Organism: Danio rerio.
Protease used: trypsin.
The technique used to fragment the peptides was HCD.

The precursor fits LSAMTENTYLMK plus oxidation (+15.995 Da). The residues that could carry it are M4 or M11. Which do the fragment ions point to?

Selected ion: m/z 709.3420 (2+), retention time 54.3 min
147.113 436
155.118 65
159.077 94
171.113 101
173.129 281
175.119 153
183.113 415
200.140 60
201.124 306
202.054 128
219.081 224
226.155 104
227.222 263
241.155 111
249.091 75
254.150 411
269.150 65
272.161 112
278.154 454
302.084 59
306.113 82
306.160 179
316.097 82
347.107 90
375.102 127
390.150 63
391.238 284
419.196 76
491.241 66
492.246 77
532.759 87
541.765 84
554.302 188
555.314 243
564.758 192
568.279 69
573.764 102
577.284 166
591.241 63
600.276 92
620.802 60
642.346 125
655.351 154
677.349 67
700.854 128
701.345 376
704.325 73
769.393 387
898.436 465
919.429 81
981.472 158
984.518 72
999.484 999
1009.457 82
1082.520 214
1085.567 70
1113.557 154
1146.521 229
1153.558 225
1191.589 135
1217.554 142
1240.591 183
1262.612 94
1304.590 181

M4 carries the modification: LSAM(ox)TENTYLMK. For y2 at 278.154, y7 at 898.436 and y8 at 999.484, M4 gives a match and placement on M11 gives none.

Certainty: 0.99
Peak assignments: 999.484 y8 | 898.436 y7 | 278.154 y2 | 147.113 y1 | 183.113 b2-H2O | 254.150 b3-H2O | 769.393 y6 | 201.124 b2 | 391.238 y3 | 173.129 a2 | 1146.521 y9 | 1153.558 y10-CH4SO | 219.081 int. AM(ox) | 1082.520 y9-CH4SO | 564.758 y9-H2O^2 | 554.302 y4 | 1240.591 y11-CH4SO | 1304.590 y11 | 981.472 y8-H2O | 655.351 y5 | 1217.554 y10 | 272.161 b3 | 573.764 y9^2 | 159.077 int. SA | 600.276 y10-H2O^2 | 541.765 y9-CH4SO^2 | 306.113 int. SAM(ox) | 492.246 int. NTYL | 419.196 b4 | 249.091 int. M(ox)T | 491.241 y8-H2O^2
Probably mixed in: RTLEQQVEEMR (2+), giving 175.119 y1 | 306.160 y2 | 919.429 y7 | 984.518 b8 | 1113.557 b9 | 1262.612 y10